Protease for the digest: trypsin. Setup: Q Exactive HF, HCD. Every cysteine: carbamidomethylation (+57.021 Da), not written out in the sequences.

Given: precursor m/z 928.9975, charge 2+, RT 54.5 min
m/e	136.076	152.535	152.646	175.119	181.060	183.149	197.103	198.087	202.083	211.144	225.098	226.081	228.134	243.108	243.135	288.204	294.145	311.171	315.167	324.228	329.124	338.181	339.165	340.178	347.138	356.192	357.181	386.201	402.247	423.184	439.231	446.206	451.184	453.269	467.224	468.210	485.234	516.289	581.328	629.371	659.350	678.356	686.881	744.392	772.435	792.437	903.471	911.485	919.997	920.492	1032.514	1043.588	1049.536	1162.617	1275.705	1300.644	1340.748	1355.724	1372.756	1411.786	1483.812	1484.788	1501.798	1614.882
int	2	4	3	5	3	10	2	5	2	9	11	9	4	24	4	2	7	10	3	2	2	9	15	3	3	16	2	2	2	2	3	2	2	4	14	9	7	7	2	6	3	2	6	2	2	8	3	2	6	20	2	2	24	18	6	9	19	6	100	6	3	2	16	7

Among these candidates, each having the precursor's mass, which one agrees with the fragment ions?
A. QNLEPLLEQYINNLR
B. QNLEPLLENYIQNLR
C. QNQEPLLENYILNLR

Choice A, QNLEPLLEQYINNLR.

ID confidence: very high
Ions assigned: 136.076 = Y immonium; 175.119 = y1; 183.149 = int(PL-CO); 211.144 = int(PL); 225.098 = b2-H2O; 226.081 = b2-NH3; 228.134 = int(NL); 243.108 = b2; 243.135 = int(LE); 288.204 = y2; 324.228 = int(PLL); 338.181 = b3-H2O; 339.165 = b3-NH3; 356.192 = b3; 402.247 = y3; 453.269 = int(LEPL); 467.224 = b4-H2O; 468.210 = b4-NH3; 485.234 = b4; 516.289 = y4; 581.328 = int(PLLEQ); 629.371 = y5; 686.881 = y11++; 744.392 = int(PLLEQY); 792.437 = y6; 903.471 = y7-NH3; 919.997 = precursor-H2O++; 920.492 = y7; 1032.514 = y8-NH3; 1049.536 = y8; 1162.617 = y9; 1275.705 = y10; 1355.724 = y11-NH3; 1372.756 = y11; 1501.798 = y12; 1614.882 = y13